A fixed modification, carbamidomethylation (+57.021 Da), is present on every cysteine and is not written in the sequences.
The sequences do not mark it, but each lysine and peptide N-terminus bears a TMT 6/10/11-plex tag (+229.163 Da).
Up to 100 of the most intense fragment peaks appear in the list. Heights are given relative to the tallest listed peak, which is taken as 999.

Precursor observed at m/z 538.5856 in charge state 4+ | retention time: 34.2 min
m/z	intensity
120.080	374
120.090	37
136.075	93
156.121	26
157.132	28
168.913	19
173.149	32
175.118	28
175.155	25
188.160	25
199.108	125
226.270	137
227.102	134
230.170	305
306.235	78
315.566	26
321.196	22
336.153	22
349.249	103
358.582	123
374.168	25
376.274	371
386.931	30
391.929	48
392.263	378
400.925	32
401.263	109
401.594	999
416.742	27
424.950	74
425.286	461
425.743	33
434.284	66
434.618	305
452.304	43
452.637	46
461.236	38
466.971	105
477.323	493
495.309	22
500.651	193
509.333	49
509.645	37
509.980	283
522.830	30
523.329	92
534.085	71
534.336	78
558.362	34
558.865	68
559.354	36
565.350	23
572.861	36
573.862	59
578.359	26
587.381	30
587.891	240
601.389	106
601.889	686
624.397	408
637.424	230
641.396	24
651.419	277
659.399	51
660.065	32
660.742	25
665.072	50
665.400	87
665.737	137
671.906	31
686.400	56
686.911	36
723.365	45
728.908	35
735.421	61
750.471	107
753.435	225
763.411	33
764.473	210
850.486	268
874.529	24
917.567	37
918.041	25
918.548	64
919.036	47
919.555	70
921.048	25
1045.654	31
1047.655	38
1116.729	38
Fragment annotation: 376.274 = y(1) | 477.323 = y(2) | 624.397 = y(3) | 753.435 = y(4) | 850.486 = y(5) | 425.743 = y(5)(2+) | 315.566 = b(2)(3+) | 358.582 = b(3)(3+) | 601.889 = b(4)(2+) | 401.594 = b(4)(3+) | 651.419 = b(5)(2+) | 434.618 = b(5)(3+) | 466.971 = b(6)(3+) | 764.473 = b(7)(2+) | 509.980 = b(7)(3+) | 735.421 = y(4)-H2O | 416.742 = y(5)-H2O(2+) | 534.085 = parent-H2O(4+) | 534.336 = parent-NH3(4+) | 199.108 = internal PE-CO | 227.102 = internal PE | 374.168 = internal PEF | 120.080 = Imm-F | 230.170 = cleaved tag
Top candidate: KKEEVPEFTK (prob. 99%)
Modifications: only the fixed ones
Formula: C88[13C]16H171N17[15N]4O26
Precursor error: +0.5 ppm
Matched intensity: 57%
Bonds covered: 8 of 9
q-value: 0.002
Organism: Homo sapiens
Measured neutral mass: 2150.313 Da
Order not shown by the fragments: K1-K2

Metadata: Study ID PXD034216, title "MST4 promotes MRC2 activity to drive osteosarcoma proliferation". The sample was taken from Homo sapiens. Sample details: strain: SaOS-2; material: osteosarcoma cells; tmt mix: MST4 overexpression and empty vector control, three replicates each. The digest was prepared with trypsin. Acquisition details: instrument Orbitrap Fusion, fragmentation HCD.